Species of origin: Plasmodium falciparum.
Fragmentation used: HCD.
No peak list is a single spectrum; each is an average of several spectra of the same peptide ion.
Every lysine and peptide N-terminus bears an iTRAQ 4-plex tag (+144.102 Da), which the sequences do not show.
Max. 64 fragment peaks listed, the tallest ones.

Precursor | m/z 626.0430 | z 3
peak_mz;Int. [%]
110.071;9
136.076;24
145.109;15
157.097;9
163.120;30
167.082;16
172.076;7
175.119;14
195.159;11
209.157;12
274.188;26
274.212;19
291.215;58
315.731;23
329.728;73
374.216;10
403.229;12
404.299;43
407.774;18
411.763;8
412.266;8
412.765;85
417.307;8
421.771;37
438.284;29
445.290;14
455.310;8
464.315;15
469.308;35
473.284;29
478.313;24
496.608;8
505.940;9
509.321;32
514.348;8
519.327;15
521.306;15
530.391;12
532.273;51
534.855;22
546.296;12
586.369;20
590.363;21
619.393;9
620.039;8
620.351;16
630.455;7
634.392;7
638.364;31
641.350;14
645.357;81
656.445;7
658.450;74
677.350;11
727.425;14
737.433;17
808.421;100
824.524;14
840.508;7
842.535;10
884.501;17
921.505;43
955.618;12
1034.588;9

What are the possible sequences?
{"KLQPSLLYLEEVR": "99%"}

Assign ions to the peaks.
136.076 → Imm-Y
145.109 → tag ion
175.119 → y1
209.157 → b1^2
274.188 → y2
329.728 → b3^2
403.229 → y3
412.765 → b5-18^2
417.307 → b1
421.771 → b5^2
469.308 → b6-18^2
478.313 → b6^2
530.391 → b2
532.273 → y4
534.855 → b7^2
620.039 → precursor-18^3
630.455 → a3
645.357 → y5
658.450 → b3
808.421 → y6
824.524 → b5-18
842.535 → b5
921.505 → y7
955.618 → b6
1034.588 → y8

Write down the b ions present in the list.
b1, b2, b3, b5, b6 and b7.

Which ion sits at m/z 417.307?
For m/z 417.307, the assignment is b1: the first residue (K), charge 1+.

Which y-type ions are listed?
y1, y2, y3, y4, y5, y6, y7 and y8.